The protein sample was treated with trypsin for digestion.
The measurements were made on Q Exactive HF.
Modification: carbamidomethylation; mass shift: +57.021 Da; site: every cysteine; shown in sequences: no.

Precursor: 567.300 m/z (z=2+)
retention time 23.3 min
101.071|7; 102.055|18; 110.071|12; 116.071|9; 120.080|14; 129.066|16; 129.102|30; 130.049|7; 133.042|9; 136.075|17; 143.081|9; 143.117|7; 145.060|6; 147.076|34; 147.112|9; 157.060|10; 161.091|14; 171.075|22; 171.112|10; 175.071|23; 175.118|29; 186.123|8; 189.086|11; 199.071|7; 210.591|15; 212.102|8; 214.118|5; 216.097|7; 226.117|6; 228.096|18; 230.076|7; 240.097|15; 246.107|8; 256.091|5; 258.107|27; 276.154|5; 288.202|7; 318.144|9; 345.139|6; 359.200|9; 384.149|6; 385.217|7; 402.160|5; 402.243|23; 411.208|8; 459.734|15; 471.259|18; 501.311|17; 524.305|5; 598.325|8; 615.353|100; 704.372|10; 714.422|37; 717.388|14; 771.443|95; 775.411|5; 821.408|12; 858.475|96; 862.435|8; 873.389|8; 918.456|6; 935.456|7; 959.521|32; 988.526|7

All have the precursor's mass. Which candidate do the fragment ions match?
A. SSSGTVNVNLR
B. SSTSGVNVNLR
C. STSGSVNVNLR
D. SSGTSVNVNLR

The answer is SSTSGVNVNLR, option B. Counting the matched b and y ions gives 8 for A, 10 for B, 8 for C and 8 for D.

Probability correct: 0.99
Peak assignments:
a2	147.076
b2-18	157.060
ST-28 internal	161.091
ST-18 internal	171.075
b2	175.071
y1	175.118
VN-28 internal	186.123
ST internal	189.086
VN internal	214.118
TSG-18 internal	228.096
TSG internal	246.107
b3-18	258.107
y2	288.202
b4-18	345.139
y3-17	385.217
b5-18	402.160
y3	402.243
y9-18^2	471.259
y4	501.311
y5-17	598.325
y5	615.353
y6	714.422
y7	771.443
y8	858.475
y9	959.521
Probable second peptide in the scan: GSESATMLSPR (2+, m/z 568.27): b2 145.060, y3 359.200, y6 704.372, y7 775.411, y8 862.435